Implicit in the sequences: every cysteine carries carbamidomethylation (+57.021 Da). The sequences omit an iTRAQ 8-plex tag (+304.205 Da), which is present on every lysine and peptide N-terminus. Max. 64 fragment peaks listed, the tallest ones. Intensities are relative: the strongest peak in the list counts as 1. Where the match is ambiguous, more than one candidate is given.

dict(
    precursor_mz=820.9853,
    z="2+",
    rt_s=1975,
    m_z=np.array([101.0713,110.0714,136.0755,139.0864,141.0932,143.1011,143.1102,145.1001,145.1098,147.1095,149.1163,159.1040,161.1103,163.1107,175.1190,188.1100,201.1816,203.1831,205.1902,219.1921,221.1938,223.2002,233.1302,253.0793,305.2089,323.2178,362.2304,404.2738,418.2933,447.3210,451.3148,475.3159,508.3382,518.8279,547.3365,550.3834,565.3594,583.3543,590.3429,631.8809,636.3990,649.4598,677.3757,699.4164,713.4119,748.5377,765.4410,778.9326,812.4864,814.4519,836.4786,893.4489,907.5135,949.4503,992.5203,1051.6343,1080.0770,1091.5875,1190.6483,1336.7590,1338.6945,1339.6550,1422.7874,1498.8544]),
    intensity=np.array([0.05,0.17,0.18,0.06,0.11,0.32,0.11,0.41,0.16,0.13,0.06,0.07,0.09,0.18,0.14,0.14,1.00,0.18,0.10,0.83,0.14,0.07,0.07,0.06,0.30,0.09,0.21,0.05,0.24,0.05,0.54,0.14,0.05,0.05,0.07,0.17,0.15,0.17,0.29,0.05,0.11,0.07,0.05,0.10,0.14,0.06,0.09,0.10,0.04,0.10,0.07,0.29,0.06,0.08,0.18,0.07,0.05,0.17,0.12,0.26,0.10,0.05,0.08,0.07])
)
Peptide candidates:
1) GLDSTDVVVK | secure
Modifications: only the fixed ones | Molecular formula: C58[13C]14H125N17[15N]2O23 | Monoisotopic mass: 1639.9606 Da | Precursor error: -2.8 ppm | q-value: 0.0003 | Protein match: Succinate--CoA ligase [ADP-forming] subunit beta, mitochondrial (C7M84_000500, A0A3R7SY44) | Residues: 77-86 | Organism: Penaeus vannamei
Peak assignments: 305.2089 [cleaved tag], 362.2304 [b1], 447.3210 [a2], 451.3148 [y1], 475.3159 [b2], 550.3834 [y2], 590.3429 [b3], 649.4598 [y3], 677.3757 [b4], 748.5377 [y4], 812.4864 [p-NH3 2+], 893.4489 [b6], 992.5203 [b7], 1051.6343 [y7], 1091.5875 [b8], 1190.6483 [b9]
Further peaks fit a co-eluting peptide: IGKEEPYMAAEAGGK (3+, m/z 821.79): 508.3382 [y2], 565.3594 [y3], 636.3990 [y4], 765.4410 [y5], 836.4786 [y6], 907.5135 [y7]

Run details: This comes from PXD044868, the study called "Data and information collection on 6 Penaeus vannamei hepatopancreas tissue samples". The sample derives from Penaeus vannamei. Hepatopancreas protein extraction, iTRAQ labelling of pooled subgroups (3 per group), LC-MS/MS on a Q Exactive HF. Experimental condition: material: hepatopancreas; treatment: white spot syndrome virus infection; time: 12 h post infection. Digestion protease: trypsin. The mass spectrometer used for acquisition was Q Exactive HF.